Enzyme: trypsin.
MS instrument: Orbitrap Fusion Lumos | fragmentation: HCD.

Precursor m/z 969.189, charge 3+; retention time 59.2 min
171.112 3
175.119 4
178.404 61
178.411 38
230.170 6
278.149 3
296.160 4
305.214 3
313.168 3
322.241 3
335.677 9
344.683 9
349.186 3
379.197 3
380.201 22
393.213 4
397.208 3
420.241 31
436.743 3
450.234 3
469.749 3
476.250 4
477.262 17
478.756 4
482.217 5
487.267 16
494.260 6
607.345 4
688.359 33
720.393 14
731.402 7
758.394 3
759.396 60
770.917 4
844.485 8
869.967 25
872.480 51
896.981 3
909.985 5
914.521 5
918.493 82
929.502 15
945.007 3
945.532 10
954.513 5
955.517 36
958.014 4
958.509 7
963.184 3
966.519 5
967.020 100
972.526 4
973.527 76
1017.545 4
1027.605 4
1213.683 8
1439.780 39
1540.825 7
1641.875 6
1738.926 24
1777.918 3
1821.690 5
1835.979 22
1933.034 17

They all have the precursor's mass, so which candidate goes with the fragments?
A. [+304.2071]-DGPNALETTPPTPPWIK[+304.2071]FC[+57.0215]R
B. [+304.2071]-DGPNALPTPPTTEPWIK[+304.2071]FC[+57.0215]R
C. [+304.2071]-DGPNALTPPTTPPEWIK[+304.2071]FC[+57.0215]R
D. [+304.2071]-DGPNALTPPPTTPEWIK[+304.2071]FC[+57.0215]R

The answer is D.

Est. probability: 0.99
Peak assignments: 175.119 is y1, 482.217 is y3, 914.521 is y4, 1027.605 is y5, 1213.683 is y6, 607.345 is y6++, 1439.780 is y8, 720.393 is y8++, 1540.825 is y9, 770.917 is y9++, 1641.875 is y10, 1738.926 is y11, 869.967 is y11++, 1835.979 is y12, 918.493 is y12++, 1933.034 is y13, 967.020 is y13++, 1017.545 is y14++, 420.241 is b1, 477.262 is b2, 688.359 is b4, 759.396 is b5, 872.480 is b6, 973.527 is b7, 909.985 is y12-NH3++, 958.014 is y13-H2O++, 958.509 is y13-NH3++, 955.517 is b7-H2O, 731.402 is a5, 844.485 is a6, 945.532 is a7, 963.184 is prec-H2O+++, 278.149 is internal-TPP-H2O, 296.160 is internal-TPP, 393.213 is internal-TPPP, 397.208 is internal-PPTT, 494.260 is internal-PPPTT, 305.214 is whole tag